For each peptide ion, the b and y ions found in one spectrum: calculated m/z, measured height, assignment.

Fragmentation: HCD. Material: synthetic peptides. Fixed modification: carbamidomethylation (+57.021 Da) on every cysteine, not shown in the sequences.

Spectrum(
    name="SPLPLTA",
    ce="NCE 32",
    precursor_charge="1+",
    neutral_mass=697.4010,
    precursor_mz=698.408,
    Mz=[185.092,191.103,298.176,304.187,395.229,401.239,508.313,514.324,609.361],
    abundance=[230,270,250,80,180,999,110,90,40],
    label=["b2","y2","b3","y3","b4","y4","b5","y5","b6"]
)

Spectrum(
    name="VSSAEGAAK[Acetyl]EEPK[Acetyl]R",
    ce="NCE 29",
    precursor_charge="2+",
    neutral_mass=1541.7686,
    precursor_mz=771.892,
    Mz=[175.119,187.108,345.177,442.277,474.219,571.320,599.807,602.278,700.362,843.421,870.468,941.505,1012.542,1069.564,1198.606,1269.643,1356.675],
    abundance=[150,90,40,819,50,400,40,30,579,30,559,829,290,999,420,130,100],
    label=["y1","b2","b4","y3","b5","y4","y10++","b7","y5","b9","y6","y7","y8","y9","y10","y11","y12"]
)

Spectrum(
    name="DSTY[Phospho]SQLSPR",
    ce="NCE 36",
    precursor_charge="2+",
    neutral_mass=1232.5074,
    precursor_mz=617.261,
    Mz=[175.119,203.066,272.172,304.114,359.204,472.288,516.232,547.144,600.346,687.378,930.408,1031.456],
    abundance=[230,90,500,20,829,410,40,30,270,999,519,190],
    label=["y1","b2","y2","b3","y3","y4","y8++","b4","y5","y6","y7","y8"]
)

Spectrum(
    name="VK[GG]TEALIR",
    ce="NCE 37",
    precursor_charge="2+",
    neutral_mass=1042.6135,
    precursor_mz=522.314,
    Mz=[175.119,288.203,342.214,401.287,435.258,443.261,472.324,472.780,601.367,702.414,944.552],
    abundance=[150,40,30,40,40,20,170,70,220,999,150],
    label=["y1","y2","b2","y3","b7++","b3","y4","y7++","y5","y6","y7"]
)

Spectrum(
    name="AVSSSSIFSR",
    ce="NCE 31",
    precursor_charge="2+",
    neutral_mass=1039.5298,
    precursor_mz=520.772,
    Mz=[171.113,175.119,258.145,262.151,409.219,522.303,609.336,696.367,783.400,870.432],
    abundance=[300,30,40,30,100,60,120,180,180,999],
    label=["b2","y1","b3","y2","y3","y4","y5","y6","y7","y8"]
)

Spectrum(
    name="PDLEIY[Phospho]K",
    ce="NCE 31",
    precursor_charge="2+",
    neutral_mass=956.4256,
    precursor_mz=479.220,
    Mz=[147.113,213.087,326.171,390.142,455.214,503.227,568.298,632.269,745.353,811.327,860.380],
    abundance=[190,949,190,999,150,679,40,260,749,10,919],
    label=["y1","b2","b3","y2","b4","y3","b5","y4","y5","b6","y6"]
)

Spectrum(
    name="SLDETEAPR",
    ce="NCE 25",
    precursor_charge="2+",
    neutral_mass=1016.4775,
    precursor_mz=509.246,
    Mz=[201.123,272.172,316.150,343.209,409.188,445.193,465.730,472.251,546.241,573.299,702.342,817.369],
    abundance=[300,80,130,100,20,30,30,130,20,280,200,999],
    label=["b2","y2","b3","y3","y7++","b4","y8++","y4","b5","y5","y6","y7"]
)

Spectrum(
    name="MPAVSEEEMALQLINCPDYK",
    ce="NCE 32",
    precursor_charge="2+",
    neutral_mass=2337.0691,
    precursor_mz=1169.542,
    Mz=[147.113,229.101,300.138,310.176,399.206,425.203,486.238,522.256,615.281,682.286,744.323,796.329,873.366,909.413,1004.406,1022.498,1075.443,1150.556,1188.527,1263.640,1316.586,1334.677,1465.718,1594.760,1723.803,1852.846,1939.878],
    abundance=[50,210,999,330,340,60,100,749,80,370,130,709,300,440,110,330,150,230,70,260,30,270,150,100,90,60,130],
    label=["y1","b2","b3","y2","b4","y3","b5","y4","b6","y5","b7","y6","b8","y7","b9","y8","b10","y9","b11","y10","b12","y11","y12","y13","y14","y15","y16"]
)

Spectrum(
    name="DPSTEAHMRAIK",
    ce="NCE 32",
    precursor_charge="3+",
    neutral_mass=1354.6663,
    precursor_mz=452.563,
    Mz=[147.113,213.087,260.197,300.119,309.691,331.234,378.221,413.739,478.261,487.335,513.227,528.785,572.301,618.376,620.827,755.435,826.472,955.514],
    abundance=[180,150,30,110,20,20,210,320,210,70,10,370,999,240,80,160,120,60],
    label=["y1","b2","y2","b3","y5++","y3","y6++","y7++","y8++","y4","b9++","y9++","y10++","y5","y11++","y6","y7","y8"]
)